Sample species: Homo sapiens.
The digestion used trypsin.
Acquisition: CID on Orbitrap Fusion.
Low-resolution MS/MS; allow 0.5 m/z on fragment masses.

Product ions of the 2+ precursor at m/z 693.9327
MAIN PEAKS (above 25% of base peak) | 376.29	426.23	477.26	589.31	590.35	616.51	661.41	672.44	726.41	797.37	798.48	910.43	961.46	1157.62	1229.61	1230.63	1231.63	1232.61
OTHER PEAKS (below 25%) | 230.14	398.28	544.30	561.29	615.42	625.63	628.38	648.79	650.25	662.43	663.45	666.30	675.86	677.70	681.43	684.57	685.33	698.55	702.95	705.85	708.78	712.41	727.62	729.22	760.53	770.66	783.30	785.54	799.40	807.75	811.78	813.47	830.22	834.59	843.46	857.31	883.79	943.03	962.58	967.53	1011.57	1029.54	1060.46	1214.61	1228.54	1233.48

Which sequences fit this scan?
[TMT6plex]-PVYHAITK[TMT6plex] [0.99]

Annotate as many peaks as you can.
376.29 -> y1, 398.28 -> a2, 426.23 -> b2, 477.26 -> y2, 561.29 -> a3, 589.31 -> b3, 661.41 -> y4, 662.43 -> y4 M+1, 726.41 -> b4, 797.37 -> b5, 798.48 -> y5, 799.40 -> y5 M+1, 910.43 -> b6, 961.46 -> y6, 962.58 -> y6 M+1, 1011.57 -> b7, 1060.46 -> y7